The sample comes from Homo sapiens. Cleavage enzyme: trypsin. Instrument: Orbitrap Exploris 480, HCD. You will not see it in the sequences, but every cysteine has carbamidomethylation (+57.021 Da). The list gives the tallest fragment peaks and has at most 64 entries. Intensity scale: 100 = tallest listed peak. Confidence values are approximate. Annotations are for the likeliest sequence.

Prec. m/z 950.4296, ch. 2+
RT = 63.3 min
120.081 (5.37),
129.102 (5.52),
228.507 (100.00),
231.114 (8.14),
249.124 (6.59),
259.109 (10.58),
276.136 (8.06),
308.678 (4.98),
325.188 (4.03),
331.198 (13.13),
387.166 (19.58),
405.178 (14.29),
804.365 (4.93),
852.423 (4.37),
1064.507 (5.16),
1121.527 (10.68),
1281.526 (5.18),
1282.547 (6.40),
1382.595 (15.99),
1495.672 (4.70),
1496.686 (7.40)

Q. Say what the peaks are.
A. 331.198 = y3, 852.423 = y8, 1064.507 = y10, 1121.527 = y11, 1281.526 = y12, 1382.595 = y13, 1495.672 = y14, 405.178 = b3, 1282.547 = b11, 129.102 = y1-H2O, 259.109 = b2-H2O, 387.166 = b3-H2O, 249.124 = a2, 276.136 = internal FQ, 120.081 = imm F, 1496.686 = y14 isotope

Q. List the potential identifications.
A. EFQITCGPDSFATDPSK
Reliability: 99%

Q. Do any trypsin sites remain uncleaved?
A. None present.

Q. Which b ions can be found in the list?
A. b3 and b11.